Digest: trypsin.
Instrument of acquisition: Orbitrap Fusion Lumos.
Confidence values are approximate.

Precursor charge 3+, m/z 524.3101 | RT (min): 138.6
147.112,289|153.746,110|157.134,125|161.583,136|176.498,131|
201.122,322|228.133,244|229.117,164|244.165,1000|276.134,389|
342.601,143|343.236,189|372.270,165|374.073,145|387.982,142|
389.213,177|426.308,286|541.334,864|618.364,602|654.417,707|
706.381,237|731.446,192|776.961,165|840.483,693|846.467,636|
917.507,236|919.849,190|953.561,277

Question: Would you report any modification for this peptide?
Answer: No, none.

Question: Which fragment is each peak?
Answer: y1 at 147.112, y2 at 244.165, y3 at 343.236, y5 at 618.364, y6 at 731.446, y7 at 846.467, y8 at 917.507, b4 at 426.308, b5 at 541.334, b6 at 654.417, b8 at 840.483, b9 at 953.561, int. LD-CO at 201.122, int. QV at 228.133, int. LD at 229.117, int. FQ at 276.134

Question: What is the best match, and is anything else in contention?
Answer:
#1 KALLDIADLFQVPK	99%